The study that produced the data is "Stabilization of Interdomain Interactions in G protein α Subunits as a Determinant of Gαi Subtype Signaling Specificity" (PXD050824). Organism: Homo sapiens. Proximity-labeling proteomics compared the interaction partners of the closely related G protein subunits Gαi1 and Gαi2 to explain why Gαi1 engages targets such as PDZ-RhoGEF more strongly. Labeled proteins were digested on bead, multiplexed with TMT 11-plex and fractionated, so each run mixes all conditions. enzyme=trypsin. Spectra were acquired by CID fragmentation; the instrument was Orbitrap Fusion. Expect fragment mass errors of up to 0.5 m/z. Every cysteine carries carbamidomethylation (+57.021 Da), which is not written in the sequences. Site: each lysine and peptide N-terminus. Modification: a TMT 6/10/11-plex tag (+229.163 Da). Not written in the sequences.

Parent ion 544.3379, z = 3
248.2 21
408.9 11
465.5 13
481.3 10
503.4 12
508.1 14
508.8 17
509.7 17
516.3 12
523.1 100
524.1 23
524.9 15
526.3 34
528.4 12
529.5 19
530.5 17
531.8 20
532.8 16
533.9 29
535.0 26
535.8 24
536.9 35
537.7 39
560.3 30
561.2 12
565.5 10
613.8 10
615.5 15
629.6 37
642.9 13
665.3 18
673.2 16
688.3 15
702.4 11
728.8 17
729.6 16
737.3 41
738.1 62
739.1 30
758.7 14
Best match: KQTLSLQAQR
How sure: 99%
Competing matches: none
Modified residues: only the fixed ones
Mass error: -0.8 ppm
Explained intensity: 24%
Organism: Homo sapiens
Measured neutral mass: 1629.992 Da
Residues the ladder does not order: Q2-L4, Q9-R10
Labelled peaks:
| m/z | ion |
|---|---|
| 465.5 | b4++ |
| 508.8 | b5++ |
| 523.1 | y9++ |
| 565.5 | b6++ |
| 615.5 | y5 |
| 629.6 | b7++ |
| 665.3 | b8++ |
| 702.4 | y6 |